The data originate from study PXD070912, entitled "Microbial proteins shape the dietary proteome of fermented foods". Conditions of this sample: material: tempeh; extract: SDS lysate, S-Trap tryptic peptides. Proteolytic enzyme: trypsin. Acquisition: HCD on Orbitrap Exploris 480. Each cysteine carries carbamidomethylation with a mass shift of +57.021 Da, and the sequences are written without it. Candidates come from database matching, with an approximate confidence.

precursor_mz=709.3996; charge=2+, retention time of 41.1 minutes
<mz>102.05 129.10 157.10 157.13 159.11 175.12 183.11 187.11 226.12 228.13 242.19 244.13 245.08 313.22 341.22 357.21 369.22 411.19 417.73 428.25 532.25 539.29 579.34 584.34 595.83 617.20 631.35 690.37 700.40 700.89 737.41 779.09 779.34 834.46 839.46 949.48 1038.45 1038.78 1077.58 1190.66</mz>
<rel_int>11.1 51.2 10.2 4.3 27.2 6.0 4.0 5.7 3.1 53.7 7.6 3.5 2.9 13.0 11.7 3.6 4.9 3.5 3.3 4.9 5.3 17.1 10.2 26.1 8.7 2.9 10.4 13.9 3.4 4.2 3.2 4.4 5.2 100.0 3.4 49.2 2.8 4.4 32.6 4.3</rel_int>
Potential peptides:
1) GVAIKDPSAPHGLR (99%)
Elemental formula: C62H104N20O18
Calculated mass: 1416.7837 Da
Precursor error: +0.6 ppm
Stretches of unproven order: G1-V2, S8-A9, P10-L13
Fragment assignments: 175.12 (y1 +R) | 579.34 (y5) | 737.41 (y7 +SA) | 834.46 (y8 +P) | 417.73 (y8 2+) | 949.48 (y9 +D) | 1077.58 (y10 +K) | 539.29 (y10 2+) | 1190.66 (y11 +I) | 595.83 (y11 2+) | 631.35 (y12 2+ +A) | 157.10 (b2 +GV) | 228.13 (b3 +A) | 341.22 (b4 +I) | 584.34 (b6 +KD) | 839.46 (b9 +PSA) | 129.10 (a2) | 313.22 (a4) | 700.40 (p-H2O 2+) | 242.19 (int(IK)) | 244.13 (int(KD)) | 357.21 (int(IKD)) | 428.25 (int(AIKD)) | 700.89 (p-H2O 2+ 13C)